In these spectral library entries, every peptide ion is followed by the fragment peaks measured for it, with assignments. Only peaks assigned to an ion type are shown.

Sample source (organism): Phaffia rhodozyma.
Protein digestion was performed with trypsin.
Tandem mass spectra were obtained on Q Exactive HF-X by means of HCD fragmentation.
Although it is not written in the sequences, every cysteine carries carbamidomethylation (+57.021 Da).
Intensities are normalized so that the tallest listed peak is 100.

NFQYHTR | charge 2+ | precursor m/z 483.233
{110.072, 18} H immonium, {112.087, 5} R-NH3 immonium, {120.081, 50} F immonium, {136.076, 14} Y immonium, {175.119, 25} y_1
{234.124, 98} a_2, {245.091, 8} b_2-NH3, {262.118, 23} b_2, {276.134, 15} FQ internal, {276.167, 30} y_2
{301.129, 5} YH internal, {343.672, 16} y_5-H2O(2+), {344.163, 16} y_5-NH3(2+), {352.677, 6} y_5(2+), {373.150, 6} b_3-NH3
{390.177, 14} b_3, {395.215, 7} y_3-H2O, {413.225, 44} y_3, {426.211, 13} y_6(2+), {474.717, 8} prec-NH3(2+)
{558.278, 6} y_4-H2O, {559.262, 5} y_4-NH3, {576.289, 96} y_4, {686.337, 9} y_5-H2O, {687.322, 24} y_5-NH3
{704.347, 100} y_5, {851.414, 12} y_6
Assignment confidence: firm, 99%